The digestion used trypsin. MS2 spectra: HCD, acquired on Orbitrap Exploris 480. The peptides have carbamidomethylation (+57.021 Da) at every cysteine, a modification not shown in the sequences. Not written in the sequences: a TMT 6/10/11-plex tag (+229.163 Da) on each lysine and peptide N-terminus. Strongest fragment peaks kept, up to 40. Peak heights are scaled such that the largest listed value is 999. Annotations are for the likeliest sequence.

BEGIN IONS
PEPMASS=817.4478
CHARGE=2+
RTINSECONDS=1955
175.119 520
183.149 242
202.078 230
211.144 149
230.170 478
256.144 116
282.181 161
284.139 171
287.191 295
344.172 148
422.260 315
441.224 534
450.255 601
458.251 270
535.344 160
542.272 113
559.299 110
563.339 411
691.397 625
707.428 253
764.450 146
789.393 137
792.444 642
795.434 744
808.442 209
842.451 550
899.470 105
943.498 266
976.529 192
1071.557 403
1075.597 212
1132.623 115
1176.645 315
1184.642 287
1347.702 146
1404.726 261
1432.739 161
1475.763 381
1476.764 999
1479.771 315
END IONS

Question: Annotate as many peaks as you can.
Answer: y1 +R at 175.12, y3 +PW at 458.25, y4 +T at 559.30, y7 +PSV at 842.45, y8 +T at 943.50, y9 +Q at 1071.56, y10 +I at 1184.64, y11 +Y at 1347.70, b1 +G at 287.19, b2 +Y at 450.26, b3 +I at 563.34, b4 +Q at 691.40, b5 +T at 792.44, b7 +PS at 976.53, b8 +V at 1075.60, b9 +T at 1176.65, y2-NH3 at 344.17, y3-NH3 at 441.22, y4-NH3 at 542.27, a2 at 422.26, a3 at 535.34, a5 at 764.45, p-H2O²⁺ at 808.44, int. PW-CO at 256.14, int. PW at 284.14, whole tag at 230.17

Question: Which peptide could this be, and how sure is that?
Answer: GYIQTPSVTPWR
Estimated confidence: 0.99

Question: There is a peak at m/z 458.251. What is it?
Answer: You are looking at y3 at m/z 458.251, which corresponds to the last 3 residues (PWR), charge 1+.